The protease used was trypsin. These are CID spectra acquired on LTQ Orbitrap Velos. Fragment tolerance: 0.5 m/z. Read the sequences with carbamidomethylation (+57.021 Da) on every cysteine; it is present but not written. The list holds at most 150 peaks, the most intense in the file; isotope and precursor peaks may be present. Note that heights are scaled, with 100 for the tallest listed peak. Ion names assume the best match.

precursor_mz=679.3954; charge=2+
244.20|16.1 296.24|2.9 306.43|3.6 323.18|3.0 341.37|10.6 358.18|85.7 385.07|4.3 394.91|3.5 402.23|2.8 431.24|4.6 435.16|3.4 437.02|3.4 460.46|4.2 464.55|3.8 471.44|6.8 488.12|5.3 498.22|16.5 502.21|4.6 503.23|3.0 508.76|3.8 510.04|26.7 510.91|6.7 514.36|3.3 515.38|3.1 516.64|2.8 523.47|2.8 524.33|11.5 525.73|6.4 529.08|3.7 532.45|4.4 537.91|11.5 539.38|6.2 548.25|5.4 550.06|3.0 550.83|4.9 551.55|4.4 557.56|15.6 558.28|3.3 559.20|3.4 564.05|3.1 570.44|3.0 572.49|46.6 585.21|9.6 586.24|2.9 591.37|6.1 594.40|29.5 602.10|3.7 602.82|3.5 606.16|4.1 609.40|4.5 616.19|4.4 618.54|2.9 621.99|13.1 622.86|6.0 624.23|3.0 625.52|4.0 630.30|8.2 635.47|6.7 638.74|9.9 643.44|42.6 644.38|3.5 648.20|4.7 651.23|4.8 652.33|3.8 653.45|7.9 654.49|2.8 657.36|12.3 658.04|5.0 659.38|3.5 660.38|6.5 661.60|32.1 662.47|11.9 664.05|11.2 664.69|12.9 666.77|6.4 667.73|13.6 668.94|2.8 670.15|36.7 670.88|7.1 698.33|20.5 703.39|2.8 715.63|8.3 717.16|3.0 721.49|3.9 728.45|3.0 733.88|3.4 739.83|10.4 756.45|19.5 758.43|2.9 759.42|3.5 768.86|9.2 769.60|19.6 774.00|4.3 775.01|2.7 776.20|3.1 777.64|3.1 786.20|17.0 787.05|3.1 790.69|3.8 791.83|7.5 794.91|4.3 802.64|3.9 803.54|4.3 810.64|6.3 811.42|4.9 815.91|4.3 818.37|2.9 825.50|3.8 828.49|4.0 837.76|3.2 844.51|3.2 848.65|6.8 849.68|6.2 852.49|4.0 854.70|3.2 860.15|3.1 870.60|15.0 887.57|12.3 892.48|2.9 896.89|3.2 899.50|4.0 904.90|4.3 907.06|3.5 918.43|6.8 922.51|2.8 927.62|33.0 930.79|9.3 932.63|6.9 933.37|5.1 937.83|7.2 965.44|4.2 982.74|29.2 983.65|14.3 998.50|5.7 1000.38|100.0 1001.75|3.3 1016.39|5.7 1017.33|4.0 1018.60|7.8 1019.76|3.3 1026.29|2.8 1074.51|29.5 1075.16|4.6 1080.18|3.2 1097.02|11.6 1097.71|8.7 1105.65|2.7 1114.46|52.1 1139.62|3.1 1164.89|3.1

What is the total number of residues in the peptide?
13 residues long.

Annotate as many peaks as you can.
y2 at 244.20, y3 at 358.18, y5 at 572.49, y6 at 643.44, y7 at 756.45, y8 at 870.60, y9 at 927.62, y10 at 1074.51, y10 2+ at 537.91, y11 2+ at 594.40, b4 at 431.24, b7 at 715.63, b9 at 887.57, b10 at 1000.38, b11 at 1114.46, b7-NH3 at 698.33, b11-NH3 at 1097.71, b6-NH3 or y11-H2O 2+ at 585.21, precursor-H2O 2+ at 670.15, y6 13C at 644.38

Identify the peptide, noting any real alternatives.
1. GIIFGNLATLNPK, 99%

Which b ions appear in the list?
b4, b7, b9, b10 and b11.

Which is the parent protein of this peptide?
glucan endo-1,3-beta-D-glucosidase (BN1723_012082, A0A0G4LEE6), residues 1404 to 1416 (shared; other genes: 4).

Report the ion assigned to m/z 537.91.
The ion at m/z 537.91 is y10 2+, corresponding to the last 10 residues (FGNLATLNPK), charge 2+.